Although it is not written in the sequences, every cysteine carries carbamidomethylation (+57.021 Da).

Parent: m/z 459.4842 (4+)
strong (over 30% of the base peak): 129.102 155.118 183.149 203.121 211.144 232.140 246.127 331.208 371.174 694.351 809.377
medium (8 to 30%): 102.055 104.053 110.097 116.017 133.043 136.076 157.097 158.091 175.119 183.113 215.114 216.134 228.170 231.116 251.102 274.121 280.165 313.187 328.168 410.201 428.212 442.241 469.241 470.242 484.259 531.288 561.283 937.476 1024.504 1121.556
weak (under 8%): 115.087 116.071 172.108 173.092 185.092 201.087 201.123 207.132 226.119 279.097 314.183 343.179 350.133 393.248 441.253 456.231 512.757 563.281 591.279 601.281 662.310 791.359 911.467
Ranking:
- VMPICLPSKDYAEVGR [0.70]
- VMPICLPSKN(deam)YAEVGR [0.20]
Neutral mass: 1833.908 Da
Peak assignments, assuming the first:
m/z 175.12: y1+
m/z 232.14: y2+
m/z 331.21: y3+
m/z 531.29: y5+
m/z 694.35: y6+
m/z 809.38: y7+
m/z 937.48: y8+
m/z 469.24: y8++
m/z 1024.50: y9+
m/z 512.76: y9++
m/z 1121.56: y10+
m/z 561.28: y10++
m/z 231.12: b2+
m/z 328.17: b3+
m/z 441.25: b4+
m/z 601.28: b5+
m/z 158.09: y1-NH3+
m/z 215.11: y2-NH3+
m/z 314.18: y3-NH3+
m/z 442.24: y4-H2O+
m/z 203.12: a2+
m/z 129.10: internal-VG-CO
m/z 157.10: internal-VG
m/z 173.09: internal-AE-CO
m/z 183.15: internal-PI-CO
m/z 185.09: internal-PS
m/z 201.09: internal-AE
m/z 211.14: internal-PI
m/z 216.13: internal-SK
m/z 246.13: internal-IC-CO
m/z 251.10: internal-DY-CO
m/z 274.12: internal-IC
m/z 279.10: internal-DY
m/z 313.19: internal-PSK
m/z 350.13: internal-DYA
m/z 371.17: internal-PIC
m/z 428.21: internal-PSKD
m/z 484.26: internal-PICL
m/z 591.28: internal-PSKDY
m/z 662.31: internal-PSKDYA
m/z 102.06: imm. E
m/z 104.05: imm. M
m/z 133.04: imm. C(cam)
m/z 136.08: imm. Y

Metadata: Species sampled: Homo sapiens. Proteolysis: trypsin. Fragmentation technique: HCD.